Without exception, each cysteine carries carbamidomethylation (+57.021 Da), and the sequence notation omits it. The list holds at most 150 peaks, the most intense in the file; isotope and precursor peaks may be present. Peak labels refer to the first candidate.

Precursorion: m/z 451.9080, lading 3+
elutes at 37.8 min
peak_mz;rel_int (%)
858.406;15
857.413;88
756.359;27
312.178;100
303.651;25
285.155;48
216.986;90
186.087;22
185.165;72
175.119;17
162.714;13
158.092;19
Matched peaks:
  175.12 y1 +R
  312.18 y2 +H
  756.36 y6
  857.41 y7 +T
  158.09 y1-NH3
  185.17 a2
  186.09 internal-NA
  285.16 internal-VNA
Top hit: LVNAVTSIEDHR
Confidence in the match: 90%
Mods: none
Calculated monoisotopic mass: 1352.7048 Da
Mass error: -2.0 ppm
Explained intensity: 73%
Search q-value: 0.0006
Protein match: Penicillin-binding protein PBP1A (pbp1a, A0AAX1K0V0)
Protein positions: 113-124
Taxon: Streptococcus mutans
Observed mass: 1352.702 Da
Order taken from the database: L1-V5, S7-D10

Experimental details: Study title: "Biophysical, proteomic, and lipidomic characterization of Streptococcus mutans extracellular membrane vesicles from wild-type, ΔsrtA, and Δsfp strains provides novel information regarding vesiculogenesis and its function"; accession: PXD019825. The sample was taken from Streptococcus mutans serotype C. Recorded for this sample: material: cytoplasmic membrane; medium: Terleckyj defined medium; genotype: srtA deletion. enzyme=trypsin. The mass spectrometer used for acquisition was Q Exactive HF.